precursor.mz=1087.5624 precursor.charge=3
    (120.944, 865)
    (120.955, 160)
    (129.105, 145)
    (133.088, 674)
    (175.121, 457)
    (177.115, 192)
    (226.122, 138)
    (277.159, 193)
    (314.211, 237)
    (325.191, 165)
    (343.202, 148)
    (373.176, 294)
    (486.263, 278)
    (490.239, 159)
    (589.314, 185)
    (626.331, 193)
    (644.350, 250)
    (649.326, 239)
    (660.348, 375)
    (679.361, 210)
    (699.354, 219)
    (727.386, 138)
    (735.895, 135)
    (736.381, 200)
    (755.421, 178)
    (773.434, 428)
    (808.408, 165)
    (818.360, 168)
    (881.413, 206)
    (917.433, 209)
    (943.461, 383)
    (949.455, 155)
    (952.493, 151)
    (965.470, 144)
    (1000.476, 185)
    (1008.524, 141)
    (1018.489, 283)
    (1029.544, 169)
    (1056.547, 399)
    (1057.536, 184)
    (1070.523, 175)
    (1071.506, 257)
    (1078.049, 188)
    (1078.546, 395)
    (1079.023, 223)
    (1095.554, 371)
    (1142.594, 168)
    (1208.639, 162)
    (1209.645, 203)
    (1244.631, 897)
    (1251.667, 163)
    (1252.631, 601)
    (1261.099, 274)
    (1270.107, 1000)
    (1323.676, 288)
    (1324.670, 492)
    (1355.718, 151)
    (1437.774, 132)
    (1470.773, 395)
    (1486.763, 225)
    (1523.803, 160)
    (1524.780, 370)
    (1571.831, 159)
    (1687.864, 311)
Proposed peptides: {"LTQM[Oxidation]VAIPTTSGTGSEVTPFAVITDDQTHVK": "90%"}
Chemical formula: C141H230N36O50S
Mass error: +11.4 ppm
Intensity explained: 31%
Bond coverage: 10 of 30
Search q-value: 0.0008
Organism: Leuconostoc gelidum
Precursor neutral mass: 3259.665 Da
Order not fixed by the main ion series: L1-Q3, P8-V17, P19-V22, T24-D25, D26-K31
Labelled peaks: 129.105 -> y_1-18, 314.211 -> internal-VIT, 325.191 -> b_3-18, 343.202 -> b_3, 373.176 -> internal-GSEV, 490.239 -> b_4, 589.314 -> b_5, 660.348 -> b_6, 727.386 -> y_6, 735.895 -> y_13(2+), 755.421 -> b_7-18, 773.434 -> b_7, 943.461 -> y_8, 1056.547 -> y_9, 1142.594 -> b_11-17, 1208.639 -> y_11-18, 1209.645 -> y_11-18 isotope, 1244.631 -> y_24(2+), 1355.718 -> y_12-18, 1470.773 -> y_13, 1571.831 -> y_14

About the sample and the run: Experimental condition: material: bacterial cells; medium: meat simulation medium; time: exponential growth phase. The enzyme used for digestion was trypsin. Note that the data were acquired on Q Exactive HF-X with HCD fragmentation.